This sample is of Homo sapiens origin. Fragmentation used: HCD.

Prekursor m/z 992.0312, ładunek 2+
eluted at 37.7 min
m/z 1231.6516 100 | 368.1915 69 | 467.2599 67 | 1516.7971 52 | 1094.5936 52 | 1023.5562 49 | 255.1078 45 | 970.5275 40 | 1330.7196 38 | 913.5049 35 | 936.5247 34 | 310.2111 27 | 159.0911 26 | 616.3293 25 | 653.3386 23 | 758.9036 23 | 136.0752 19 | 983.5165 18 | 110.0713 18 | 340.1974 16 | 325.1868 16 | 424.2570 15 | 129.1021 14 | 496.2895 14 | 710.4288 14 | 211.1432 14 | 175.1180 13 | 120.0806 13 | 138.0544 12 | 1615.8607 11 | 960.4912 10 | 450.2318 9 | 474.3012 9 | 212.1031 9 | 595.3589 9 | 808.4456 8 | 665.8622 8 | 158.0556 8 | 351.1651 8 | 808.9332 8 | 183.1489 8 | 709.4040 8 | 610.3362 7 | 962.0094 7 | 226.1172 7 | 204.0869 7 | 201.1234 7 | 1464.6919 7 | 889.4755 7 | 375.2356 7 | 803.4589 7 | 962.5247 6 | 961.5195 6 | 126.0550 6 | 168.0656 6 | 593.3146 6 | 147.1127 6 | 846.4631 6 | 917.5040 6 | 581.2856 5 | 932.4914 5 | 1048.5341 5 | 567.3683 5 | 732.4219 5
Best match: [Carbamyl]-NPLVWVHASPEHVVVTR
Certainty: 0.99
Also possible: none found
Modifications: carbamylation on the N-terminus
Precursor error: -0.4 ppm
Matched intensity: 75%
Bond coverage: 13 of 16
Taxon: Homo sapiens
Residues the ladder does not order: P10-E11, H12-V13, V15-T16
Fragment ions:
m/z 1231.6516 100 (y(11)) | 368.1915 69 (b(3)) | 467.2599 67 (b(4)) | 1516.7971 52 (y(13)) | 1094.5936 52 (y(10)) | 1023.5562 49 (y(9)) | 255.1078 45 (b(2)) | 970.5275 40 (n/a) | 1330.7196 38 (y(12)) | 913.5049 35 (y(16) 2+) | 936.5247 34 (y(8)) | 310.2111 27 (internal-PLV) | 159.0911 26 (imm(W)) | 616.3293 25 (y(11) 2+) | 653.3386 23 (b(5)) | 758.9036 23 (y(13) 2+) | 136.0752 19 (n/a) | 983.5165 18 (precursor-NH3 2+) | 110.0713 18 (imm(H)) | 340.1974 16 (a(3)) | 325.1868 16 (n/a) | 424.2570 15 (n/a) | 129.1021 14 (n/a) | 496.2895 14 (internal-PLVW) | 710.4288 14 (y(6)) | 211.1432 14 (internal-PL) | 175.1180 13 (y(1)) | 120.0806 13 (n/a) | 138.0544 12 (n/a) | 1615.8607 11 (y(14)) | 960.4912 10 (n/a) | 450.2318 9 (b(4)-NH3) | 474.3012 9 (y(4)) | 212.1031 9 (n/a) | 595.3589 9 (internal-PLVWV) | 808.4456 8 (n/a) | 665.8622 8 (y(12) 2+) | 158.0556 8 (b(1)) | 351.1651 8 (b(3)-NH3) | 808.9332 8 (n/a) | 183.1489 8 (internal-PL-CO) | 709.4040 8 (n/a) | 610.3362 7 (n/a) | 962.0094 7 (n/a) | 226.1172 7 (n/a) | 204.0869 7 (n/a) | 201.1234 7 (internal-VT) | 1464.6919 7 (n/a) | 889.4755 7 (n/a) | 375.2356 7 (y(3)) | 803.4589 7 (n/a) | 962.5247 6 (n/a) | 961.5195 6 (n/a) | 126.0550 6 (n/a) | 168.0656 6 (n/a) | 593.3146 6 (n/a) | 147.1127 6 (n/a) | 846.4631 6 (n/a) | 917.5040 6 (n/a) | 581.2856 5 (n/a) | 932.4914 5 (n/a) | 1048.5341 5 (n/a) | 567.3683 5 (n/a) | 732.4219 5 (internal-PLVWVH)